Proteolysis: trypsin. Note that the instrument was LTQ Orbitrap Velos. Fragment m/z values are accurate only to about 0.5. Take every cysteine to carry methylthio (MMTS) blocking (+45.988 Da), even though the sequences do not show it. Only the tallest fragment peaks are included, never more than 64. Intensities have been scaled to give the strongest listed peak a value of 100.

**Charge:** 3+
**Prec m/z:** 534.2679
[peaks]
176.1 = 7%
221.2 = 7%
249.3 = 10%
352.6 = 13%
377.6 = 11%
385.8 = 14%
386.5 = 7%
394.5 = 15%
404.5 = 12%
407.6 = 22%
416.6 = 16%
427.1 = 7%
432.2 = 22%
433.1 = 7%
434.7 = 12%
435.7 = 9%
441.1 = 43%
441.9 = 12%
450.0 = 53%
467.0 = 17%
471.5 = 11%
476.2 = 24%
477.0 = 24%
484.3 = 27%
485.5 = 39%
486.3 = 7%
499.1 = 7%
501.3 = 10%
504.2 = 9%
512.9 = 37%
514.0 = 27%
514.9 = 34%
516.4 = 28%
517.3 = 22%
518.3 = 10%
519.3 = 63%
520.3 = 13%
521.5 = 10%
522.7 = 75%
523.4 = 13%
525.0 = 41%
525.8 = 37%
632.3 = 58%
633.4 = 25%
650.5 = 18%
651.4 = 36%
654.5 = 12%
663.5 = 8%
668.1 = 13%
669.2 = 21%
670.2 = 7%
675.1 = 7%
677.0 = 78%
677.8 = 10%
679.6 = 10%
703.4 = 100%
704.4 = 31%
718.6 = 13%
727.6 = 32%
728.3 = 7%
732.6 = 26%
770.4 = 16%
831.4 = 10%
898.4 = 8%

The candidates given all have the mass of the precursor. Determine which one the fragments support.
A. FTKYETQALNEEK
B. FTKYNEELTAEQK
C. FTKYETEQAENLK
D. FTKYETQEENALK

Final answer: A, FTKYETQALNEEK.

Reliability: 99%
Fragment matches:
703.4 y6
677.0 y11^2
519.3 y4
632.3 y5
450.0 b7^2
485.5 b8^2 or y12^3
651.4 b5-H2O
727.6 y12^2
704.4 y6 iso1
633.4 y5 iso1
669.2 b5
467.0 y8^2
416.6 y7^2
770.4 b6
385.8 b6^2
352.6 y6^2
520.3 y4 iso1
654.5 b11-H2O^2
501.3 y4-H2O
831.4 y7
249.3 b2
898.4 b7
663.5 b11^2
221.2 a2
728.3 b12^2
670.2 b5 iso1